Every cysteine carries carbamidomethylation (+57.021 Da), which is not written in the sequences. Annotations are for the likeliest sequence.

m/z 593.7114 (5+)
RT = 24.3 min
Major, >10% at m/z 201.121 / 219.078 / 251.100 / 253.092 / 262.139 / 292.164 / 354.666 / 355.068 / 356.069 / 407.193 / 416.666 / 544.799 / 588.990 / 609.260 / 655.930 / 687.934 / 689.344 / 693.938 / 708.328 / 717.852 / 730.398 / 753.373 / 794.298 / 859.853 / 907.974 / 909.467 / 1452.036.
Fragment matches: [(544.799, "y9 2+"), (689.344, "y12 2+"), (717.852, "y13 2+"), (753.373, "y14 2+"), (907.974, "y17 2+"), (253.092, "b2"), (609.260, "b6"), (708.328, "b7"), (354.666, "b7 2+"), (730.398, "b15 2+"), (201.121, "internal VT")]
Proposed peptides: {"DHEVAGVGVTGKPVIAGSSDPAFRGKEQR": "90%"}
Formula: C127H206N40O42
Theoretical neutral mass: 2963.5213 Da
Matched intensity: 43%
Backbone bonds with an ion: 8 of 28
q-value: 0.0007
Precursor neutral mass: 2963.521 Da
Order taken from the database: D1-H2, E3-G6, G8-K12, P13-I15, S18-D20, P21-R29

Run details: Organism: Mycolicibacterium smegmatis. The sample: material: cells; genotype: wild type (untagged); time: exponential phase (6 h); medium: Middlebrook 7H9 with 0.2% glycerol and 0.05% Tween 80; extract: anti-FLAG immunoprecipitation eluate. The proteins were cleaved with trypsin. The peptide ions were fragmented by HCD; the mass spectrometer was Orbitrap Fusion Lumos.